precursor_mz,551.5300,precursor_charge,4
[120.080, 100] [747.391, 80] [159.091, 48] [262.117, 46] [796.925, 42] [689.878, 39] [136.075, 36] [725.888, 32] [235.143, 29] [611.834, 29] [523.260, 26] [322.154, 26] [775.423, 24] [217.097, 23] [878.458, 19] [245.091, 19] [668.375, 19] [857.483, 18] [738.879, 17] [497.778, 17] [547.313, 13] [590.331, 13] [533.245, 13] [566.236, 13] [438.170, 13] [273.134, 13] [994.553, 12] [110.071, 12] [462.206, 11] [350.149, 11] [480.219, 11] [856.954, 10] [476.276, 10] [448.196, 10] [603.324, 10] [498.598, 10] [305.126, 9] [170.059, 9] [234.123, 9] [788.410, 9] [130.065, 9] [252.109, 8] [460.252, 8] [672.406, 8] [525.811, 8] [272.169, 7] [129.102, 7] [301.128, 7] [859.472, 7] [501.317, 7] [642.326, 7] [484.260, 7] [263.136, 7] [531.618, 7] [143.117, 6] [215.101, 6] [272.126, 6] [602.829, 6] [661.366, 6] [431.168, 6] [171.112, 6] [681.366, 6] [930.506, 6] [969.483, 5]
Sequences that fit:
* FNWYVDGVEVHNAK(+43.01)TKPR, probability 0.80
* FNWYVDGVEVHNAKTK(+43.01)PR, probability 0.10
Measured neutral mass: 2202.091 Da
Peak assignments, assuming the first:
110.071 → immonium H
120.080 → immonium F
136.075 → immonium Y
159.091 → immonium W
215.101 → int. VD
234.123 → a2
235.143 → int. YV-28
245.091 → b2-17
252.109 → int. HN
262.117 → b2
263.136 → int. YV
272.169 → y2
273.134 → int. NW-28
301.128 → int. NW
322.154 → int. WY-28
350.149 → int. WY
431.168 → b3-17
448.196 → b3
460.252 → y12^3
480.219 → int. EVHN
497.778 → y8^2
498.598 → y13^3
501.317 → y4
531.618 → y14^3
547.313 → y9^2
602.829 → y10-18^2
603.324 → y10-17^2
611.834 → y10^2
661.366 → y11^2
672.406 → y5
681.366 → y12-17^2
689.878 → y12^2
738.879 → y13-17^2
747.391 → y13^2
788.410 → y14-17^2
796.925 → y14^2
857.483 → y7
878.458 → y15^2
994.553 → y8

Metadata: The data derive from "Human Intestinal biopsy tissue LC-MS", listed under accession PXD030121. Derived from Homo sapiens. Experimental condition: material: colon biopsy tissue; clinical group: severe ulcerative colitis; treatment: none (no infliximab history). Digestion enzyme: trypsin. Fragmentation: HCD; instrument: Orbitrap Exploris 480.